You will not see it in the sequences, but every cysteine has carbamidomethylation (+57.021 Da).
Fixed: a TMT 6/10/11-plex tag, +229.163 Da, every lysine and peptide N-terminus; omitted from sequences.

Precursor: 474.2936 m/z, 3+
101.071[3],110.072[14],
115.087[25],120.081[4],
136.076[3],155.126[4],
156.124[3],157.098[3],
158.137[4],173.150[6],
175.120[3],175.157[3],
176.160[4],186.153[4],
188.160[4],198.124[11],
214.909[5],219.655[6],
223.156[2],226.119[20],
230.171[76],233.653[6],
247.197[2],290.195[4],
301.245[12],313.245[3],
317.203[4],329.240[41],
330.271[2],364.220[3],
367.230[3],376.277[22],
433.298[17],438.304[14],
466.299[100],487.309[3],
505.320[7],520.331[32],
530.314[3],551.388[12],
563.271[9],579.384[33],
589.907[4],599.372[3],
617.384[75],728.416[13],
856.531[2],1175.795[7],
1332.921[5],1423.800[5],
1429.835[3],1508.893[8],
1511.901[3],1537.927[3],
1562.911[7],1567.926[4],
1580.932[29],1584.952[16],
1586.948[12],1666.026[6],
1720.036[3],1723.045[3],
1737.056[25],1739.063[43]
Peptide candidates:
- VHIPQPSGK: high
Formula: C59[13C]8H111N15[15N]2O16
Explained intensity: 62%
Backbone bonds with an ion: 7 of 8
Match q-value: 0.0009
From protein: Nuclear factor of activated T-cells, cytoplasmic 3 (NFATC3, Q12968)
Precursor neutral mass: 1419.859 Da
Fragment annotation: 376.277 -> y1, 433.298 -> y2, 520.331 -> y3, 617.384 -> y4, 329.240 -> b1, 466.299 -> b2, 233.653 -> b2 2+, 579.384 -> b3, 290.195 -> b3 2+, 599.372 -> y4-H2O, 728.416 -> y5-NH3, 364.220 -> y5-H2O 2+, 301.245 -> a1, 438.304 -> a2, 551.388 -> a3, 198.124 -> int. PQ-CO, 226.119 -> int. PQ, 101.071 -> immonium Q, 110.072 -> immonium H, 230.171 -> tag ion

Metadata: Organism: Homo sapiens. Experimental condition: strain: iPSC line with NKX2-1 GFP and SFTPC tdTomato reporters; material: iPSC-derived alveolar epithelial type 2 cells; genotype: doxycycline-inducible KRAS G12D in AAVS1; extract: whole proteome; tmt mix: doxycycline vs vehicle. The digest was prepared with trypsin. Data were collected on Q Exactive HF-X. Multiply charged fragments may be listed at their singly charged m/z, since the data were charge-deconvoluted.